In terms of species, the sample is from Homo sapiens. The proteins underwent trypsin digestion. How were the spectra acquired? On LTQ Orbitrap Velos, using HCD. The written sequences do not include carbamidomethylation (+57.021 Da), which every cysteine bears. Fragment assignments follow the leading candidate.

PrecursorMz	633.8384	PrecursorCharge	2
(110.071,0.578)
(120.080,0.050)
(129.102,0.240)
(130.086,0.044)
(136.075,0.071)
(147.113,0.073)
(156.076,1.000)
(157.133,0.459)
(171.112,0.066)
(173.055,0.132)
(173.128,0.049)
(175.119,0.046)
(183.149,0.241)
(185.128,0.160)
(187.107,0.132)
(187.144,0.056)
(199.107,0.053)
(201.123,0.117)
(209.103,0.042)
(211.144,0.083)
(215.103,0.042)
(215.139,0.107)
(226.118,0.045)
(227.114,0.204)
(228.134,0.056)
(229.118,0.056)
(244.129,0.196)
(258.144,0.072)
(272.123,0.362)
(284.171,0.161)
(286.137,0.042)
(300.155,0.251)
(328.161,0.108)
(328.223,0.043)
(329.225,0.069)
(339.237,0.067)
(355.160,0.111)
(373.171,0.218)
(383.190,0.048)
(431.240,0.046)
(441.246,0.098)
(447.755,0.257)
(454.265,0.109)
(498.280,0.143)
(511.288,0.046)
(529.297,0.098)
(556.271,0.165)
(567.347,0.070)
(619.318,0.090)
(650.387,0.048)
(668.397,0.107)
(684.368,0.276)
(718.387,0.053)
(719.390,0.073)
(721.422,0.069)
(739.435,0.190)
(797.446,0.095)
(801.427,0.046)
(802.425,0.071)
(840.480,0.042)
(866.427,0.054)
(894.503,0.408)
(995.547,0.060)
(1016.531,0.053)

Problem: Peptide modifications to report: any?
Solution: No, nothing to report.

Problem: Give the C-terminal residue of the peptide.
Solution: H = histidine.

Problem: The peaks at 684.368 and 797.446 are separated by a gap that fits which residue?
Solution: The distance between the peaks is 113.078, which fits the residue mass of leucine or isoleucine (L/I), 113.084.

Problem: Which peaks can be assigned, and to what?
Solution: 156.076 y1 +H | 227.114 y2 +A | 328.161 y3 +T | 441.246 y4 +L | 556.271 y5 +D | 684.368 y6 +K | 797.446 y7 +I | 894.503 y8 +P | 447.755 y8²⁺ | 995.547 y9 +T | 498.280 y9²⁺ | 173.055 b2 +DG | 272.123 b3 +V | 373.171 b4 +T | 209.103 y2-H2O | 355.160 b4-H2O | 244.129 a3 | 171.112 internal TP-CO | 173.128 internal VT-CO | 183.149 internal PI-CO | 187.144 internal LT-CO | 199.107 internal TP | 201.123 internal VT | 211.144 internal PI | 215.139 internal LT | 229.118 internal DL | 258.144 internal GVT | 339.237 internal PIK | 454.265 internal PIKD | 567.347 internal PIKDL | 668.397 internal PIKDLT | 110.071 imm. H

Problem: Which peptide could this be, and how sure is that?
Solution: DGVTPIKDLTAH (99%)